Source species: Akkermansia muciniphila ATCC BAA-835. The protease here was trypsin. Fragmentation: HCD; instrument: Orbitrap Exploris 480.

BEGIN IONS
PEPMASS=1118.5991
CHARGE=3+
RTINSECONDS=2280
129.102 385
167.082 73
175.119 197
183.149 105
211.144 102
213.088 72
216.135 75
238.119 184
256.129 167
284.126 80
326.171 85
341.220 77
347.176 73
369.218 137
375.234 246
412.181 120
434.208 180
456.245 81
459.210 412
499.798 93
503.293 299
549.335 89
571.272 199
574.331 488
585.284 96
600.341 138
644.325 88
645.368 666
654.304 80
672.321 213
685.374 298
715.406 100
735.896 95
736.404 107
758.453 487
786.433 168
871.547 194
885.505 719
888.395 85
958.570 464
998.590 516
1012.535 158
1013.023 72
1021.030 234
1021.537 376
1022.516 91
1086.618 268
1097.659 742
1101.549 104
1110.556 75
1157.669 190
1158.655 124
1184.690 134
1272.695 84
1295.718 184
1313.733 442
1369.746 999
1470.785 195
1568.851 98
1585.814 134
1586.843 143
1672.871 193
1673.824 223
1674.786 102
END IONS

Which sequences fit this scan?
KLLSSADAVLVSEPSALSDTPDAQSLLAAQTVR (confident, 99%)

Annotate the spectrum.
1369.746 is y13, 1097.659 is b11, 885.505 is b9, 645.368 is y6, 998.590 is b10, 574.331 is y5, 758.453 is y7, 958.570 is y9, 1313.733 is b13, 1021.537 is y20^2+i, 503.293 is y4, 685.374 is y13^2, 1086.618 is y10, 375.234 is y3, 1021.030 is y20^2, 571.272 is PSALSD internal, 175.119 is y1, 1470.785 is y14, 871.547 is y8, 1672.871 is y16, 1157.669 is y11, 1295.718 is b13-H2O, 238.119 is PSA-H2O internal, 786.433 is b8, 256.129 is PSA internal, 1012.535 is y20-NH3^2, 1184.690 is b12, 1585.814 is y15, 412.181 is PDAQ internal, 736.404 is y14^2+i, 715.406 is b7, 1568.851 is b16, 735.896 is y14^2, 499.798 is b10^2, 549.335 is b11^2, 1272.695 is y12, 456.245 is PSALS internal, 284.126 is PDA internal, 213.088 is PD internal